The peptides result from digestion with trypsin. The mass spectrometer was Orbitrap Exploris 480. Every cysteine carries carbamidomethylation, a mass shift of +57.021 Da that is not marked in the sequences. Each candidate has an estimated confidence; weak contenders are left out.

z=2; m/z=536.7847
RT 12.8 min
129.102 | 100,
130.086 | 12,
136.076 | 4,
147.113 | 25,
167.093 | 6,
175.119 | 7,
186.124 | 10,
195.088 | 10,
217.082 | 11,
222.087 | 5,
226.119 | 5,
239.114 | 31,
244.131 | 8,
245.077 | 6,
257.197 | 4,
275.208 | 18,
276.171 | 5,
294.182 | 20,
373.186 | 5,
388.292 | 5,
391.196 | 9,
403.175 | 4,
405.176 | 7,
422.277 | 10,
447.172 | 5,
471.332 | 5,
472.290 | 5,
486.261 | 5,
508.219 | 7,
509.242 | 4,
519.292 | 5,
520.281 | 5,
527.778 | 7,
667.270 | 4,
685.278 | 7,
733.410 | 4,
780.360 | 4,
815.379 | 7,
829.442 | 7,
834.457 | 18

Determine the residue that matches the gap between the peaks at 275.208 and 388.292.
They sit 113.084 apart, and that matches leucine or isoleucine (L/I) (residue mass 113.084).

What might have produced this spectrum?
  THTTEDIKK	99%

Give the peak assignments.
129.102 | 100 [y1-H2O],
130.086 | 12 [y1-NH3],
136.076 | 4 [n/a],
147.113 | 25 [y1],
167.093 | 6 [n/a],
175.119 | 7 [n/a],
186.124 | 10 [n/a],
195.088 | 10 [n/a],
217.082 | 11 [n/a],
222.087 | 5 [n/a],
226.119 | 5 [n/a],
239.114 | 31 [b2],
244.131 | 8 [n/a],
245.077 | 6 [n/a],
257.197 | 4 [y2-H2O],
275.208 | 18 [y2],
276.171 | 5 [n/a],
294.182 | 20 [n/a],
373.186 | 5 [n/a],
388.292 | 5 [y3],
391.196 | 9 [n/a],
403.175 | 4 [n/a],
405.176 | 7 [n/a],
422.277 | 10 [n/a],
447.172 | 5 [internal TTED],
471.332 | 5 [n/a],
472.290 | 5 [n/a],
486.261 | 5 [y8++],
508.219 | 7 [n/a],
509.242 | 4 [n/a],
519.292 | 5 [n/a],
520.281 | 5 [n/a],
527.778 | 7 [prec-H2O++],
667.270 | 4 [b6-H2O],
685.278 | 7 [b6],
733.410 | 4 [y6],
780.360 | 4 [b7-H2O],
815.379 | 7 [n/a],
829.442 | 7 [n/a],
834.457 | 18 [y7]

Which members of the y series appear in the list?
y1, y2, y3, y6, y7 and y8.

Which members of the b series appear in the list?
b2 and b6.